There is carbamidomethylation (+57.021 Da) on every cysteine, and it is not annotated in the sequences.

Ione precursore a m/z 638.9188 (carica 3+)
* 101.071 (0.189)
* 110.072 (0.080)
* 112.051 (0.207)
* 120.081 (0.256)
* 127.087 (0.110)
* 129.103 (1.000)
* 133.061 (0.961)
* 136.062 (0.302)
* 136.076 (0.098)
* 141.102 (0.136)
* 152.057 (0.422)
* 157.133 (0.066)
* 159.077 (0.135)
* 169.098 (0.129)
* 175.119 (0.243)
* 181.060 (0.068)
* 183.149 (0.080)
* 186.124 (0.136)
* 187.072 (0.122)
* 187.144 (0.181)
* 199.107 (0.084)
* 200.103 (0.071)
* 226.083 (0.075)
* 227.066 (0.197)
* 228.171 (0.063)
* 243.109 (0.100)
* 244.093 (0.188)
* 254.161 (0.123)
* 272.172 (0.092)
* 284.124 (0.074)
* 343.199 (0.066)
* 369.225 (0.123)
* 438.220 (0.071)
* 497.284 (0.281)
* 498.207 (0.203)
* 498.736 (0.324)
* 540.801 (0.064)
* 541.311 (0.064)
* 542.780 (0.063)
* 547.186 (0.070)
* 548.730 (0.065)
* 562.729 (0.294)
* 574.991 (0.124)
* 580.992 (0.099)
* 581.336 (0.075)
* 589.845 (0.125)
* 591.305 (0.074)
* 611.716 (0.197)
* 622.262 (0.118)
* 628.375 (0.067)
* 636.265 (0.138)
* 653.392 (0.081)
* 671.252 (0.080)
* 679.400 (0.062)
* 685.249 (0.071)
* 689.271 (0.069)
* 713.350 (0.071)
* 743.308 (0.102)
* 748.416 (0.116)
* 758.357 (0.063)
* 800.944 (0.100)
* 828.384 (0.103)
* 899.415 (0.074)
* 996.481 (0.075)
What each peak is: y1 133.061, b2 228.171, b3 343.199, b10(2+) 611.716, b11(2+) 685.249, y2-18 243.109, y2-17 244.093, b9-98(2+) 498.207, b10-98(2+) 562.729, b11-98(2+) 636.265, imm Q 101.071, imm H 110.072, imm F 120.081
Call: KVDTDDS(+79.97)HDEFVDAQN
Conf.: 55%
Other candidates: KVDT(+79.97)DDSHDEFVDAQN (prob. 35%)
Same sequence; the site is what is uncertain.
Protein: Oxysterol-binding protein (NCU03258, Q7RW03); Position in protein: 514-529; Organism: Neurospora crassa

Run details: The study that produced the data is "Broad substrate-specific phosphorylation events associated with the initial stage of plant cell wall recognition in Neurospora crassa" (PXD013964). Source species: Neurospora crassa. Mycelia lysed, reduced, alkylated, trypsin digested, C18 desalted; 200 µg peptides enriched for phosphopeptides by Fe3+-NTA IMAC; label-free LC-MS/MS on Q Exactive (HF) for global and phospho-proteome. Conditions of this sample: strain: FGSC 2489; genotype: wild type; medium: Vogel's salts, pre-grown on 2% sucrose; treatment: D-xylose; dose: 2 mM; time: 2 minute; extract: IMAC phosphopeptide enrichment. The peptides come from proteins digested with trypsin.